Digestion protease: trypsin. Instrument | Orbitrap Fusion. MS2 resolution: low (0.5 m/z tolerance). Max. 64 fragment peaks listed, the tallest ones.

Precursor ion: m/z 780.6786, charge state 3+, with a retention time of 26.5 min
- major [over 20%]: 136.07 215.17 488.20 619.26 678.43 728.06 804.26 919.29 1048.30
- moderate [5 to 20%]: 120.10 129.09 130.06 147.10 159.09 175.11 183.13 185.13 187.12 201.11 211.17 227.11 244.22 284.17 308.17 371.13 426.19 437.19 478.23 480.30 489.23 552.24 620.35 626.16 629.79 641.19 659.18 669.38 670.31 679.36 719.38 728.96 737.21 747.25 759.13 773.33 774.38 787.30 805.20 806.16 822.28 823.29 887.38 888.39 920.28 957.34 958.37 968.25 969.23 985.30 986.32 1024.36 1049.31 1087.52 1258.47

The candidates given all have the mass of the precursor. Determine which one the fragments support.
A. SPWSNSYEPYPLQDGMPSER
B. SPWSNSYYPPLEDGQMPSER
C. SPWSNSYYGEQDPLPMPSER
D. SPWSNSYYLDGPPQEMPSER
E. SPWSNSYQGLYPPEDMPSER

Candidate B: SPWSNSYYPPLEDGQMPSER.

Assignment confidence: 99%
Fragment assignments: imm Y = 136.07; imm W = 159.09; y1 = 175.11; b2 = 185.13; b3 = 371.13; y4 = 488.20; y4 M+1 = 489.23; y5 = 619.26; y5 M+1 = 620.35; y11++ = 629.79; b6-H2O = 641.19; b6 = 659.18; y12-H2O++ = 669.38; y12++ = 678.43; y6 = 747.25; y7-NH3 = 787.30; y7 = 804.26; b7 = 822.28; y8 = 919.29; y8 M+1 = 920.28; a8 = 957.34; b8-NH3 = 968.25; b8-NH3 M+1 = 969.23; b8 or y17++ = 985.30; y9 = 1048.30; y9 M+1 = 1049.31; y11 = 1258.47